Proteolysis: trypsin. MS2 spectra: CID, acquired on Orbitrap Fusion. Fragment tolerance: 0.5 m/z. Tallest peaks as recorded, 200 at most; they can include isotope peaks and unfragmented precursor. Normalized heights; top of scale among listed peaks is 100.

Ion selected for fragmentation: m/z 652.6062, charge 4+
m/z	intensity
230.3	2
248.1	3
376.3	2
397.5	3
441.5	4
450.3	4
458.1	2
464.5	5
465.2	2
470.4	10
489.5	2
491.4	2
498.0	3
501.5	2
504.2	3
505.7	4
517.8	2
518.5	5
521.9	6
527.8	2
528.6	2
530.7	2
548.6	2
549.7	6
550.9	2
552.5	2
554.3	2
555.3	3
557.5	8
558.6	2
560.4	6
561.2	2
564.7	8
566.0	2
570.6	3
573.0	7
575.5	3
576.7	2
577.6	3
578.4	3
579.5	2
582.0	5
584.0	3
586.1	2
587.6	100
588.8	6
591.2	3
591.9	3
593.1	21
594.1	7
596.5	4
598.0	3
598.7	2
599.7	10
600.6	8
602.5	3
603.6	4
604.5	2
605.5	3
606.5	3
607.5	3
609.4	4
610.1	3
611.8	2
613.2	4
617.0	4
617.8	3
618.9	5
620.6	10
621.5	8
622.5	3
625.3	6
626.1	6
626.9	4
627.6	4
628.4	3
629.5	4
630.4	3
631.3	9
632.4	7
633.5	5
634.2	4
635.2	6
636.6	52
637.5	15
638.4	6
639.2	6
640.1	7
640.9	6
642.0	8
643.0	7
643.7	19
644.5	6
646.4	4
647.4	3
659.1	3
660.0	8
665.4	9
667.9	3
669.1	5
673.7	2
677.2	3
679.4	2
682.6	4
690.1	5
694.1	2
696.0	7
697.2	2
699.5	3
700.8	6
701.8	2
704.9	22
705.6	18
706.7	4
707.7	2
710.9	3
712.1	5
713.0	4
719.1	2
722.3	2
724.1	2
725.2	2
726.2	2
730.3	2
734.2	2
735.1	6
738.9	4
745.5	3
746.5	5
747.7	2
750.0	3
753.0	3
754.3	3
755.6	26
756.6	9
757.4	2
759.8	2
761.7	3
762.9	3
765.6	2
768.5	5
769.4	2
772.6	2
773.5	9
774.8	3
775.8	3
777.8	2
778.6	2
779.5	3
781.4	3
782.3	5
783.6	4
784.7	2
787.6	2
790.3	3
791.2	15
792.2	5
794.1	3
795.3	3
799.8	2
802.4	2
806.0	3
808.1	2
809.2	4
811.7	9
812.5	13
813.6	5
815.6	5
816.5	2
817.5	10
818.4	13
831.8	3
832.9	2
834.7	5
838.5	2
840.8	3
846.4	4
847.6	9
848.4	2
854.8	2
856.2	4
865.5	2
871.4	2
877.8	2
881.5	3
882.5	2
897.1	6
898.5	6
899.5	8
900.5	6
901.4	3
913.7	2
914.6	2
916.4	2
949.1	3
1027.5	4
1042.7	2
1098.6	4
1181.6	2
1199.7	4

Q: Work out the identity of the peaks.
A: 470.4 y_12^3+, 593.1 y_10^2+, 599.7 y_16^3+, 629.5 y_3, 636.6 y_11^2+, 660.0 b_11-18^2+, 665.4 b_5, 704.9 y_12^2+, 755.6 y_13^2+ or y_20^3+, 791.2 y_14^2+, 815.6 y_5, 816.5 y_5 13C, 847.6 b_16^2+, 899.5 b_7, 1027.5 b_8, 1098.6 b_9, 1199.7 b_10

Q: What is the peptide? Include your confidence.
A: [+229.1629]-GGFSSFSQATHSAAGAVVSK[+229.1629]PR
Estimated probability: 99%

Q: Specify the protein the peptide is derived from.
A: Transmembrane and coiled-coil domains protein 1 (TMCC1, O94876), residues 349 to 370.

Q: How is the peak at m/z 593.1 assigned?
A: m/z 593.1, ion y_10^2+, the last 10 residues (AAGAVVSKPR), charge 2+.

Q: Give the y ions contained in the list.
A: y3, y5, y10, y11, y12, y14 and y16.

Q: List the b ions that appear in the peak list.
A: b5, b7, b8, b9, b10 and b16.